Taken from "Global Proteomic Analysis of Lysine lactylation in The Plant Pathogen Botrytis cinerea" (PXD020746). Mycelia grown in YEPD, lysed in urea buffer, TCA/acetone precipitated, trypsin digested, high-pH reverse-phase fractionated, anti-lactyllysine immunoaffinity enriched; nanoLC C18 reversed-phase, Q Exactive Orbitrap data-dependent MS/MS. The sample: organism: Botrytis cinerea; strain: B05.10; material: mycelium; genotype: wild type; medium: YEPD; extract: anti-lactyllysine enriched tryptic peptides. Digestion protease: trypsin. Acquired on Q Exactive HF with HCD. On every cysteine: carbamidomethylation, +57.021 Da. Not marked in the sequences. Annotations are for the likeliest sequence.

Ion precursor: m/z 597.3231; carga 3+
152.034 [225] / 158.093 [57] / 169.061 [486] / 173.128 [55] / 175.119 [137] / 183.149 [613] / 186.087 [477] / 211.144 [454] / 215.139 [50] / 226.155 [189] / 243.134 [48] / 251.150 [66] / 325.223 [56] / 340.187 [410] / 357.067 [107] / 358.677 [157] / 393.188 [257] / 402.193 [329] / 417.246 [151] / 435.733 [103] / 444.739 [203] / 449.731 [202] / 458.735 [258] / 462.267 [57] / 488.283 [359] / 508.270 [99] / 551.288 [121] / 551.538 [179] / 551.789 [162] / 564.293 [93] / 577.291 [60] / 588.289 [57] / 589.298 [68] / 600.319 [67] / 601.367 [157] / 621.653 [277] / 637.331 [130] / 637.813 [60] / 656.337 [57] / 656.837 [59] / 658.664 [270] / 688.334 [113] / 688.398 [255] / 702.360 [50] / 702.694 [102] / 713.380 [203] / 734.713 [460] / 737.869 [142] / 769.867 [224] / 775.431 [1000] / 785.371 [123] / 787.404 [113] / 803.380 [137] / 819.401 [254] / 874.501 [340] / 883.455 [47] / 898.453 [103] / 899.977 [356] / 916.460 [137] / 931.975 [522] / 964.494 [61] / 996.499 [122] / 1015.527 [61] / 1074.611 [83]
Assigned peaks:
y_1	175.119
y_3	417.246
y_4	488.283
y_5	601.367
y_6	688.398
y_7	775.431
y_8	874.501
y_10	1074.611
b_2	251.150
b_5	588.289
b_6++	358.677
b_7	803.380
b_7++	402.193
b_8	916.460
b_8++	458.735
b_9	1015.527
b_9++	508.270
b_10++	551.789
y_1-NH3	158.093
b_7-H2O	785.371
b_7-H2O++	393.188
b_8-H2O	898.453
b_8-H2O++	449.731
First choice: IHEHAQSLVSSLALER
Assignment confidence: 99%
Next best: -
Mods: none
Mass error: -0.4 ppm
Share of listed intensity explained: 38%
Cleavages seen: 11 of 15
Precursor neutral mass: 1788.947 Da